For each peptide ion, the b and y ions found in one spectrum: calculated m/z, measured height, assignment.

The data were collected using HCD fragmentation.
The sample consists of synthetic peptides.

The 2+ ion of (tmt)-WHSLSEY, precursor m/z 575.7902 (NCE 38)
Mz: 182.081 height: 478 label: y1
Mz: 311.124 height: 22 label: y2
Mz: 377.216 height: 304 label: b4^2+
Mz: 398.156 height: 43 label: y3
Mz: 416.250 height: 631 label: b1
Mz: 420.732 height: 544 label: b5^2+
Mz: 485.253 height: 152 label: b6^2+
Mz: 553.308 height: 1000 label: b2
Mz: 640.340 height: 956 label: b3
Mz: 753.424 height: 217 label: b4
Mz: 840.457 height: 130 label: b5
Mz: 969.499 height: 65 label: b6

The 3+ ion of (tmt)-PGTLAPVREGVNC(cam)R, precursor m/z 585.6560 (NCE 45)
Mz: 175.119 height: 1000 label: y1
Mz: 335.150 height: 150 label: y2
Mz: 384.244 height: 170 label: b2
Mz: 449.193 height: 70 label: y3
Mz: 485.292 height: 910 label: b3
Mz: 511.321 height: 40 label: b8^2+
Mz: 543.777 height: 70 label: y9^2+
Mz: 548.261 height: 50 label: y4
Mz: 579.296 height: 40 label: y10^2+
Mz: 598.376 height: 610 label: b4
Mz: 604.353 height: 100 label: b10^2+
Mz: 605.282 height: 440 label: y5
Mz: 635.838 height: 30 label: y11^2+
Mz: 669.413 height: 580 label: b5
Mz: 710.909 height: 80 label: b12^2+
Mz: 714.872 height: 80 label: y13^2+
Mz: 734.325 height: 280 label: y6
Mz: 865.534 height: 40 label: b7

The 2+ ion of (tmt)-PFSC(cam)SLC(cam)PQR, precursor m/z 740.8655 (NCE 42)
Mz: 175.119 height: 1000 label: y1
Mz: 303.178 height: 70 label: y2
Mz: 327.223 height: 80 label: b1
Mz: 400.230 height: 560 label: y3
Mz: 474.291 height: 280 label: b2
Mz: 560.261 height: 210 label: y4
Mz: 561.323 height: 260 label: b3
Mz: 673.345 height: 130 label: y5
Mz: 721.354 height: 340 label: b4
Mz: 760.377 height: 160 label: y6
Mz: 808.386 height: 660 label: b5
Mz: 920.408 height: 160 label: y7
Mz: 921.470 height: 320 label: b6
Mz: 1007.440 height: 180 label: y8
Mz: 1081.501 height: 90 label: b7
Mz: 1154.508 height: 70 label: y9
Mz: 1306.612 height: 110 label: b9

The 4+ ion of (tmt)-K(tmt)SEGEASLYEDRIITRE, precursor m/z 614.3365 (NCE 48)
Mz: 148.060 height: 150 label: y1
Mz: 294.218 height: 80 label: b1^2+
Mz: 304.162 height: 70 label: y2
Mz: 337.734 height: 60 label: b2^2+
Mz: 394.243 height: 200 label: y6^2+
Mz: 402.255 height: 140 label: b3^2+
Mz: 405.209 height: 150 label: y3
Mz: 430.766 height: 220 label: b4^2+
Mz: 451.756 height: 110 label: y7^2+
Mz: 495.287 height: 1000 label: b5^2+
Mz: 518.293 height: 220 label: y4
Mz: 530.806 height: 540 label: b6^2+
Mz: 574.322 height: 570 label: b7^2+
Mz: 587.428 height: 80 label: b1
Mz: 608.656 height: 50 label: b12^3+
Mz: 630.864 height: 90 label: b8^2+
Mz: 631.377 height: 260 label: y5
Mz: 712.395 height: 50 label: b9^2+
Mz: 733.386 height: 40 label: y12^2+
Mz: 787.478 height: 20 label: y6
Mz: 826.418 height: 30 label: y14^2+
Mz: 834.430 height: 60 label: b11^2+
Mz: 1060.604 height: 30 label: b6
Mz: 1147.636 height: 50 label: b7

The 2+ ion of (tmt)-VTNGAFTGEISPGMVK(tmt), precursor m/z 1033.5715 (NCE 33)
Mz: 329.239 height: 390 label: b1
Mz: 376.276 height: 640 label: y1
Mz: 430.286 height: 220 label: b2
Mz: 475.344 height: 210 label: y2
Mz: 544.329 height: 200 label: b3
Mz: 601.351 height: 200 label: b4
Mz: 606.385 height: 90 label: y3
Mz: 663.406 height: 50 label: y4
Mz: 672.388 height: 370 label: b5
Mz: 760.459 height: 1000 label: y5
Mz: 819.456 height: 290 label: b6
Mz: 847.491 height: 530 label: y6
Mz: 920.504 height: 220 label: b7
Mz: 960.575 height: 200 label: y7
Mz: 977.525 height: 90 label: b8
Mz: 1089.618 height: 80 label: y8
Mz: 1106.568 height: 380 label: b9
Mz: 1146.639 height: 270 label: y9
Mz: 1219.652 height: 280 label: b10
Mz: 1247.687 height: 180 label: y10
Mz: 1306.684 height: 350 label: b11
Mz: 1394.755 height: 150 label: y11
Mz: 1522.814 height: 80 label: y13
Mz: 1591.799 height: 60 label: b14
Mz: 1636.857 height: 40 label: y14
Mz: 1690.867 height: 60 label: b15
Mz: 1737.904 height: 60 label: y15

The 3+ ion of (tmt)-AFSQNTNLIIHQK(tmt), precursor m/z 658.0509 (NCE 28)
Mz: 301.207 height: 40 label: b1
Mz: 321.200 height: 640 label: y3^2+
Mz: 376.276 height: 410 label: y1
Mz: 377.742 height: 350 label: y4^2+
Mz: 434.284 height: 140 label: y5^2+
Mz: 448.276 height: 60 label: b2
Mz: 490.826 height: 90 label: y6^2+
Mz: 504.334 height: 680 label: y2
Mz: 535.308 height: 50 label: b3
Mz: 547.848 height: 30 label: y7^2+
Mz: 598.372 height: 40 label: y8^2+
Mz: 641.393 height: 1000 label: y3
Mz: 663.366 height: 120 label: b4
Mz: 734.909 height: 190 label: b11^2+
Mz: 754.477 height: 620 label: y4
Mz: 762.938 height: 30 label: y11^2+
Mz: 777.409 height: 90 label: b5
Mz: 798.938 height: 140 label: b12^2+
Mz: 836.473 height: 40 label: y12^2+
Mz: 867.561 height: 160 label: y5
Mz: 878.457 height: 90 label: b6
Mz: 980.645 height: 30 label: y6
Mz: 992.500 height: 250 label: b7
Mz: 1094.688 height: 20 label: y7
Mz: 1105.584 height: 290 label: b8
Mz: 1218.668 height: 230 label: b9
Mz: 1331.752 height: 150 label: b10

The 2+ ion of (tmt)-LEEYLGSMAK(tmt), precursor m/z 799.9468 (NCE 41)
Mz: 343.254 height: 520 label: b1
Mz: 376.276 height: 490 label: y1
Mz: 447.313 height: 280 label: y2
Mz: 472.297 height: 660 label: b2
Mz: 578.353 height: 150 label: y3
Mz: 601.339 height: 1000 label: b3
Mz: 665.385 height: 130 label: y4
Mz: 722.407 height: 360 label: y5
Mz: 764.403 height: 540 label: b4
Mz: 835.491 height: 170 label: y6
Mz: 877.487 height: 190 label: b5
Mz: 934.508 height: 170 label: b6
Mz: 998.554 height: 100 label: y7
Mz: 1021.540 height: 180 label: b7
Mz: 1127.597 height: 30 label: y8
Mz: 1152.581 height: 40 label: b8
Mz: 1223.618 height: 20 label: b9
Mz: 1256.639 height: 40 label: y9

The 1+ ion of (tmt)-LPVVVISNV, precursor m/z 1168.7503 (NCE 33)
Mz: 232.129 height: 20 label: y2
Mz: 319.161 height: 20 label: y3
Mz: 343.254 height: 910 label: b1
Mz: 432.245 height: 20 label: y4
Mz: 440.307 height: 90 label: b2
Mz: 531.314 height: 20 label: y5
Mz: 539.375 height: 480 label: b3
Mz: 638.444 height: 910 label: b4
Mz: 737.512 height: 1000 label: b5
Mz: 826.503 height: 90 label: y8
Mz: 850.596 height: 510 label: b6
Mz: 937.628 height: 180 label: b7
Mz: 1051.671 height: 60 label: b8

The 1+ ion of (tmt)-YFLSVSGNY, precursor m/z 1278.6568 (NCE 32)
Mz: 296.124 height: 10 label: y2
Mz: 393.234 height: 440 label: b1
Mz: 440.178 height: 10 label: y4
Mz: 540.302 height: 720 label: b2
Mz: 653.386 height: 700 label: b3
Mz: 740.418 height: 1000 label: b4
Mz: 839.486 height: 370 label: b5
Mz: 886.430 height: 10 label: y8
Mz: 926.518 height: 300 label: b6
Mz: 983.540 height: 110 label: b7
Mz: 1097.583 height: 160 label: b8

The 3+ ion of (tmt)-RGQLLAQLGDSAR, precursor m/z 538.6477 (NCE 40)
Mz: 175.119 height: 620 label: y1
Mz: 193.639 height: 40 label: b1^2+
Mz: 222.150 height: 90 label: b2^2+
Mz: 246.156 height: 70 label: y2
Mz: 286.179 height: 240 label: b3^2+
Mz: 333.188 height: 1000 label: y3
Mz: 342.721 height: 340 label: b4^2+
Mz: 386.271 height: 100 label: b1
Mz: 399.263 height: 450 label: b5^2+
Mz: 434.782 height: 390 label: b6^2+
Mz: 443.293 height: 320 label: b2
Mz: 448.215 height: 80 label: y4
Mz: 498.811 height: 590 label: b7^2+
Mz: 505.237 height: 700 label: y5
Mz: 571.351 height: 140 label: b3
Mz: 583.864 height: 60 label: b9^2+
Mz: 618.321 height: 500 label: y6
Mz: 641.377 height: 340 label: b10^2+
Mz: 684.435 height: 250 label: b4
Mz: 684.893 height: 40 label: b11^2+
Mz: 720.412 height: 20 label: b12^2+
Mz: 746.379 height: 270 label: y7
Mz: 797.519 height: 140 label: b5
Mz: 817.416 height: 500 label: y8
Mz: 868.557 height: 220 label: b6
Mz: 930.500 height: 140 label: y9
Mz: 996.615 height: 130 label: b7
Mz: 1043.584 height: 30 label: y10
Mz: 1228.664 height: 30 label: y12

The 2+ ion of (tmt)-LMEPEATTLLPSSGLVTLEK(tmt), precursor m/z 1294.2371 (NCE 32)
Mz: 343.254 height: 230 label: b1
Mz: 376.276 height: 350 label: y1
Mz: 474.295 height: 270 label: b2
Mz: 505.318 height: 190 label: y2
Mz: 603.337 height: 1000 label: b3
Mz: 618.402 height: 170 label: y3
Mz: 700.390 height: 20 label: b4
Mz: 719.450 height: 300 label: y4
Mz: 818.518 height: 120 label: y5
Mz: 829.433 height: 210 label: b5
Mz: 900.470 height: 190 label: b6
Mz: 931.603 height: 30 label: y6
Mz: 988.624 height: 80 label: y7
Mz: 993.072 height: 40 label: y17^2+
Mz: 1001.518 height: 140 label: b7
Mz: 1075.656 height: 70 label: y8
Mz: 1102.565 height: 150 label: b8
Mz: 1162.688 height: 50 label: y9
Mz: 1215.649 height: 340 label: b9
Mz: 1259.741 height: 980 label: y10
Mz: 1328.733 height: 590 label: b10
Mz: 1372.825 height: 150 label: y11
Mz: 1485.909 height: 50 label: y12
Mz: 1586.957 height: 50 label: y13
Mz: 1688.004 height: 20 label: y14
Mz: 1985.137 height: 30 label: y17

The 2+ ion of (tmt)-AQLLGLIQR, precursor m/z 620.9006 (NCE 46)
Mz: 175.119 height: 650 label: y1
Mz: 301.207 height: 430 label: b1
Mz: 303.178 height: 120 label: y2
Mz: 416.262 height: 70 label: y3
Mz: 429.266 height: 800 label: b2
Mz: 529.346 height: 50 label: y4
Mz: 542.350 height: 660 label: b3
Mz: 586.367 height: 140 label: y5
Mz: 655.434 height: 340 label: b4
Mz: 699.451 height: 110 label: y6
Mz: 712.456 height: 1000 label: b5
Mz: 812.535 height: 80 label: y7
Mz: 825.540 height: 180 label: b6
Mz: 938.624 height: 20 label: b7
Mz: 940.594 height: 60 label: y8

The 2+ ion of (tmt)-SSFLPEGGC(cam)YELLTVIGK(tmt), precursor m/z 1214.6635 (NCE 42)
Mz: 317.202 height: 300 label: b1
Mz: 376.276 height: 160 label: y1
Mz: 404.234 height: 840 label: b2
Mz: 433.297 height: 510 label: y2
Mz: 546.381 height: 290 label: y3
Mz: 551.303 height: 1000 label: b3
Mz: 645.450 height: 110 label: y4
Mz: 664.387 height: 550 label: b4
Mz: 746.497 height: 120 label: y5
Mz: 761.440 height: 10 label: b5
Mz: 859.581 height: 50 label: y6
Mz: 890.482 height: 60 label: b6
Mz: 947.504 height: 20 label: b7
Mz: 972.665 height: 20 label: y7
Mz: 1004.525 height: 30 label: b8
Mz: 1164.556 height: 30 label: b9
Mz: 1456.662 height: 20 label: b11